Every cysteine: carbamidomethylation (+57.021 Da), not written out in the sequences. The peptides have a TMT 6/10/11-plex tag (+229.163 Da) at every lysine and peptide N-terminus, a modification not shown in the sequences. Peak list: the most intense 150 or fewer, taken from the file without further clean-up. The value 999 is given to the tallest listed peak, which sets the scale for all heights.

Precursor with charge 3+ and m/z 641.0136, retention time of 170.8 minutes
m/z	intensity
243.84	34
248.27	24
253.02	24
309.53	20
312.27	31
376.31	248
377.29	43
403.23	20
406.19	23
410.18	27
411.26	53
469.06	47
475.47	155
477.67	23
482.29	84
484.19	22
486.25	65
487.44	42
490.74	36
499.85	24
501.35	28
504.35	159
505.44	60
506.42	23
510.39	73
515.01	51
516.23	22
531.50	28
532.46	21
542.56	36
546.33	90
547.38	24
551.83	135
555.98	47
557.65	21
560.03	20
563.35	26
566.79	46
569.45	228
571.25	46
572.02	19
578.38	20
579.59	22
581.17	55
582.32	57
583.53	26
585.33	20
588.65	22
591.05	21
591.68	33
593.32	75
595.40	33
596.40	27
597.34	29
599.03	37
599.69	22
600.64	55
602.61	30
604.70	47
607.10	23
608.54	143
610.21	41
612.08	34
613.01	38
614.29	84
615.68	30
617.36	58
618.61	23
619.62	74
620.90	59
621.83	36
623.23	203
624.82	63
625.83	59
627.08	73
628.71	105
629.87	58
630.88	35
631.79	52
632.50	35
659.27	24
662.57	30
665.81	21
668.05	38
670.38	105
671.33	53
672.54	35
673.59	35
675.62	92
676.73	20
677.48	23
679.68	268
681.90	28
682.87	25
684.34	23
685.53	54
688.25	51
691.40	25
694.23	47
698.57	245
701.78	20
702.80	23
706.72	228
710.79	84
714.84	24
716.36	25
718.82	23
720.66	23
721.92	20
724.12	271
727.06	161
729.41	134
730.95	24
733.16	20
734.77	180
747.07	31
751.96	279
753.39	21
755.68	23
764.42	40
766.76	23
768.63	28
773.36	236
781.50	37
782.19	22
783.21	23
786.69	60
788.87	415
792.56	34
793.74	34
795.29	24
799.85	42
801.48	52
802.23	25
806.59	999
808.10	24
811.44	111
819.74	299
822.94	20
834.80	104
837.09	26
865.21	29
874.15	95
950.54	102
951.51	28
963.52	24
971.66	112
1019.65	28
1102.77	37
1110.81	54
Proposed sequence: LSYLLMCLESAVHR, confident, 99%
Modifications: only the fixed ones; Molecular formula: C82[13C]4H142N21[15N]O23S2; Monoisotopic mass: 1920.0164 Da; Protein: Golgi apparatus protein 1 (GLG1, Q92896); Residues: 398-411; Protein's organism: Homo sapiens; Measured neutral mass: 1920.019 Da
Marked peaks: 819.74 b5, 698.57 y6, 569.45 y5, 706.72 b4, 608.54 y10++, 551.83 y9++, 971.66 y8, 811.44 y7, 950.54 b6, 874.15 b13++, 482.29 y4, 1110.81 b7, 1102.77 y9, 312.27 y2, 951.51 b6 iso1

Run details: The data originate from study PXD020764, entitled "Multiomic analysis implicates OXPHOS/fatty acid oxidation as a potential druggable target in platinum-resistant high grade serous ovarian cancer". Source species: Homo sapiens. Sample conditions: material: cells; health: high grade serous ovarian cancer; extract: acetyl-lysine peptide enrichment (acetylome); multiplexed conditions: cell line pairs (platinum-sensitive and resistant), carboplatin 8 h, 24 h or vehicle, plus bridge channel. Protein cleavage by trypsin. The instrument in this experiment was Orbitrap Fusion; ions were fragmented by CID. Fragment m/z values are accurate only to about 0.5.